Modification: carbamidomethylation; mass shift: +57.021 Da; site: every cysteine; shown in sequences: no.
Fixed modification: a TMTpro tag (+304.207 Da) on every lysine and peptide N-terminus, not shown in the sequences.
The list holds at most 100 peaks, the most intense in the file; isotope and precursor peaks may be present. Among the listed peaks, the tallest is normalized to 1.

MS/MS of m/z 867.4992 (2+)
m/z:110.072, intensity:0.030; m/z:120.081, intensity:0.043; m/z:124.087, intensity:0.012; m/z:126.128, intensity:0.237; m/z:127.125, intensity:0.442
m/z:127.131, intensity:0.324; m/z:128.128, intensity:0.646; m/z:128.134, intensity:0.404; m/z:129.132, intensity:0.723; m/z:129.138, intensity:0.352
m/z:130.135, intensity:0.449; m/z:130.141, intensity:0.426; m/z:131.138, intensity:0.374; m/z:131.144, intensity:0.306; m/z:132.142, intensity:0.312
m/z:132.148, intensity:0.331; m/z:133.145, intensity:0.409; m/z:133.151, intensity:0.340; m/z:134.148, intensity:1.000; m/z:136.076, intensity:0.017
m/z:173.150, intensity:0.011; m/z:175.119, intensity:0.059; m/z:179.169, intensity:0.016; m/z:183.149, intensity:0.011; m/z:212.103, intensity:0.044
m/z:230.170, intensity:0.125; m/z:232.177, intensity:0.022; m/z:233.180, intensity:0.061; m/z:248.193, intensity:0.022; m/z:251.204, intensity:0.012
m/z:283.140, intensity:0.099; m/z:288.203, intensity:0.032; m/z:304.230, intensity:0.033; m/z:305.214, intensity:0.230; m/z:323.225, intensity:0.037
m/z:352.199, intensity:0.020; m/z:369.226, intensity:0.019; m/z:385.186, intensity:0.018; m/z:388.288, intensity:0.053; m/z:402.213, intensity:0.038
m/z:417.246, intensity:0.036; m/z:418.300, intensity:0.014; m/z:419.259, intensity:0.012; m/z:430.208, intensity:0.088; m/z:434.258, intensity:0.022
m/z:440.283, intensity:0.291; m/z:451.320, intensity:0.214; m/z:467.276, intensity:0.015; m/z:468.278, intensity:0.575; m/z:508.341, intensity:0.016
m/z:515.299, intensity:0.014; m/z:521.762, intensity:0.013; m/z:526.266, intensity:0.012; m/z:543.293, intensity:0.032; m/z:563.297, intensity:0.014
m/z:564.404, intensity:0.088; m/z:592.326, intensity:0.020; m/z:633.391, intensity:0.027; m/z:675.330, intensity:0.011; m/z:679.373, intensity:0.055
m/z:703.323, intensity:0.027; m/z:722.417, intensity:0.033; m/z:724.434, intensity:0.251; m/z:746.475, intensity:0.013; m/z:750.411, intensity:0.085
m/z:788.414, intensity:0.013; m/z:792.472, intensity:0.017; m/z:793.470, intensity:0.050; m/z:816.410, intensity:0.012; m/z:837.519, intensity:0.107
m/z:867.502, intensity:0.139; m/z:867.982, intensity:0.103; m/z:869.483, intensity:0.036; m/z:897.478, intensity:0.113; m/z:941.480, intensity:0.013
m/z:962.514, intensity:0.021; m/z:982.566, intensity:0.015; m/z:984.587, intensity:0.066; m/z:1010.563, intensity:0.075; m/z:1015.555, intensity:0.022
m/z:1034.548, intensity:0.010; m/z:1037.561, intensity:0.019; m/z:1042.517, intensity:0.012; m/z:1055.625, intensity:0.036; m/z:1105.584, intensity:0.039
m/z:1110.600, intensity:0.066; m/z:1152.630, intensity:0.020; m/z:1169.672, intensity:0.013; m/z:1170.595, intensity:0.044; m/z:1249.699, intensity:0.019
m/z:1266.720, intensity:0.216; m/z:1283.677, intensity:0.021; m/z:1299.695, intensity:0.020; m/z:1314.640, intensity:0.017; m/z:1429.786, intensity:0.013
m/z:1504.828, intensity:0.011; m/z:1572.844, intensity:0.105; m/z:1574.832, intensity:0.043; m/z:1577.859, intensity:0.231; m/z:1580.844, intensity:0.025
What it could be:
- YPNAFICLK (0.99)
Formula: C69[13C]14H130N14[15N]4O19S
Calculated mass: 1732.9831 Da
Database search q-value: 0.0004
Observed mass: 1732.984 Da
Residues the ladder does not order: none
Labelled peaks: {"451.320": "y(1)", "564.404": "y(2)", "724.434": "y(3)", "837.519": "y(4)", "419.259": "y(4)^2", "984.587": "y(5)", "1055.625": "y(6)", "1169.672": "y(7)", "1266.720": "y(8)", "468.278": "b(1)", "679.373": "b(3)", "750.411": "b(4)", "897.478": "b(5)", "1010.563": "b(6)", "1170.595": "b(7)", "1283.677": "b(8)", "1152.630": "y(7)-NH3", "1249.699": "y(8)-NH3", "440.283": "a(1)", "722.417": "a(4)", "869.483": "a(5)", "982.566": "a(6)", "867.502": "p^2", "212.103": "internal PN", "283.140": "internal PNA", "430.208": "internal PNAF", "543.293": "internal PNAFI", "703.323": "internal PNAFIC", "120.081": "F immonium", "136.076": "Y immonium", "305.214": "cleaved tag", "126.128": "tag reporter", "127.125": "tag reporter", "127.131": "tag reporter", "128.128": "tag reporter", "128.134": "tag reporter", "129.132": "tag reporter", "129.138": "tag reporter", "130.135": "tag reporter", "130.141": "tag reporter", "131.138": "tag reporter", "131.144": "tag reporter", "132.142": "tag reporter", "132.148": "tag reporter", "133.145": "tag reporter", "133.151": "tag reporter", "134.148": "tag reporter"}

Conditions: Biological source: Python bivittatus. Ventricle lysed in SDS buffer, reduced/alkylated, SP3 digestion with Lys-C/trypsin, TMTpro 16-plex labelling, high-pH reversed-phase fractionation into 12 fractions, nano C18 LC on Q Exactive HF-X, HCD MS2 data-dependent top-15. Protease: trypsin. Instrument = Q Exactive HF-X. Fragment peaks have been charge-reduced to 1+ wherever their charge could be determined.